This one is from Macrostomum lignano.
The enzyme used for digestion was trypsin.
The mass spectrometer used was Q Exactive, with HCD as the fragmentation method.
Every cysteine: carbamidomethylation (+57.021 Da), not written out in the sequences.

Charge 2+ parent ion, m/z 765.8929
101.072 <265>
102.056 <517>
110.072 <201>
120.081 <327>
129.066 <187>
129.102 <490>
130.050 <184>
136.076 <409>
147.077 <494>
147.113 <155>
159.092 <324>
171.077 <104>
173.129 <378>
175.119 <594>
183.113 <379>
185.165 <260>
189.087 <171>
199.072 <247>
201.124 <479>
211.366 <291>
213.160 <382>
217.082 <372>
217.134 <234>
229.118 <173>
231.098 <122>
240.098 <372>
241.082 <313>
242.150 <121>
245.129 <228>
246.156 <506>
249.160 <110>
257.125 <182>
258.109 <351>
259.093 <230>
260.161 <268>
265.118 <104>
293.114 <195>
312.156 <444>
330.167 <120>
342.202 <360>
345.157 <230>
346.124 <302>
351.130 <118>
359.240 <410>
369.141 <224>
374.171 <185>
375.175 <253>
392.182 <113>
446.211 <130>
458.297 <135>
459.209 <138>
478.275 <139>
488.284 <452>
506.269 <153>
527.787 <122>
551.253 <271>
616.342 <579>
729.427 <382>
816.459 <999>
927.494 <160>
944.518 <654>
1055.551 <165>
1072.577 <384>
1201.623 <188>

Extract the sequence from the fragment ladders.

The precursor has m/z 765.8929 and charge 2+, which gives a neutral mass of 1529.771 Da.

y series | from C-terminus | start H2O + H+ (19.018):
y1 175.119: +156.101 = R
y2 246.156: +71.037 = A
y3 359.240: +113.084 = L/I
y4 488.284: +129.044 = E
y5 616.342: +128.058 = Q
y6 729.427: +113.085 = L/I
y7 816.459: +87.032 = S
y8 944.518: +128.059 = Q
y9 1072.577: +128.059 = Q
y10 1201.623: +129.046 = E
Subtracting the last y ion from MH+: 329.16 = an unassigned stretch

Starting from a proton (1.007), the b series reads from the N-terminus:
b2 201.124: +200.117 = possibly L/I + S, or T + V
b3 330.167: +129.043 = E
b4 459.209: +129.042 = E

What the steps support is [200.117]EEQQSLQELAR; they leave the rest open. I and L are not distinguished.

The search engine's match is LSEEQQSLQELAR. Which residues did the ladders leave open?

LS weighs 200.116, for the gap of 200.117.
Whole peptide: calculated 1529.769 Da, measured 1529.771.

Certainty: very strong
Peaks accounted for: 175.12 is y1 +R, 246.16 is y2 +A, 359.24 is y3 +L, 488.28 is y4 +E, 616.34 is y5 +Q, 729.43 is y6 +L, 816.46 is y7 +S, 944.52 is y8 +Q, 1072.58 is y9 +Q, 1201.62 is y10 +E, 201.12 is b2 +LS, 330.17 is b3 +E, 459.21 is b4 +E, 927.49 is y8-NH3, 1055.55 is y9-NH3, 527.79 is y9-H2O^2, 183.11 is b2-H2O, 312.16 is b3-H2O, 173.13 is a2, 189.09 is int(SE-CO), 199.07 is int(SE-H2O), 217.08 is int(SE), 231.10 is int(EE-CO), 240.10 is int(EQ-H2O), 241.08 is int(EE-H2O), 242.15 is int(LQ), 257.13 is int(QQ), 258.11 is int(EQ), 259.09 is int(EE), 346.12 is int(SEE), 101.07 is immonium Q, 102.06 is immonium E